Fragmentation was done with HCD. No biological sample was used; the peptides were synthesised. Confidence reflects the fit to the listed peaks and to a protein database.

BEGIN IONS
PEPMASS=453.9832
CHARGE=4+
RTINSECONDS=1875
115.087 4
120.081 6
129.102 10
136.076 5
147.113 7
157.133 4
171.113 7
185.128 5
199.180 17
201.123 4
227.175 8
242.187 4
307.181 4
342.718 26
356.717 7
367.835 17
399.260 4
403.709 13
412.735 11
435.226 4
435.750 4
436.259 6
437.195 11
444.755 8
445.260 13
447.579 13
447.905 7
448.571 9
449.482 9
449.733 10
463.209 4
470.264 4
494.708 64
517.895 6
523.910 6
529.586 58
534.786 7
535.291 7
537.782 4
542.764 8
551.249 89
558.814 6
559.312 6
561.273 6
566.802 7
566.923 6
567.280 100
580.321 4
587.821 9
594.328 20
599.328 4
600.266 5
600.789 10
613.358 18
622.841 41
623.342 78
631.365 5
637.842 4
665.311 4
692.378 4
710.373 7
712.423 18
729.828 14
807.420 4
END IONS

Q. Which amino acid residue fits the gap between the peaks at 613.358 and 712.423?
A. Peak-to-peak difference 99.065; matches valine (V), residue mass 99.068.

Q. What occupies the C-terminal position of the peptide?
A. Arginine, written R.

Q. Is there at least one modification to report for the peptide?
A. Yes, it has carbamidomethylation on C9 and carbamidomethylation on C12.

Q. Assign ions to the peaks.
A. 199.180 is a2 | 227.175 is b2 | 242.187 is LK internal | 307.181 is b5 2+ | 356.717 is b6 2+ | 367.835 is y8 3+ | 437.195 is y6 2+ | 449.482 is parent-H2O 4+ | 449.733 is parent-H2O 4+ isotope | 463.209 is y3 | 494.708 is y7 2+ | 529.586 is y12 3+ | 551.249 is y8 2+ | 567.280 is y13 3+ | 600.266 is y4 | 600.789 is y9 2+ | 613.358 is b5 | 665.311 is y10 2+ | 712.423 is b6 | 729.828 is y11 2+

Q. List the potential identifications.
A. LLKEEVLDC(+57.02)LHC(+57.02)QR
Est. probability: 99%

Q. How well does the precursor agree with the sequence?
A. The computed m/z is 453.9828; the error is therefore +0.8 ppm.

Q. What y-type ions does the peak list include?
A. y3, y4, y6, y7, y8, y9, y10, y11, y12 and y13.

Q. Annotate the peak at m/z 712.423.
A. The peak at m/z 712.423 is assigned to b6, which represents the first 6 residues (LLKEEV), charge 1+.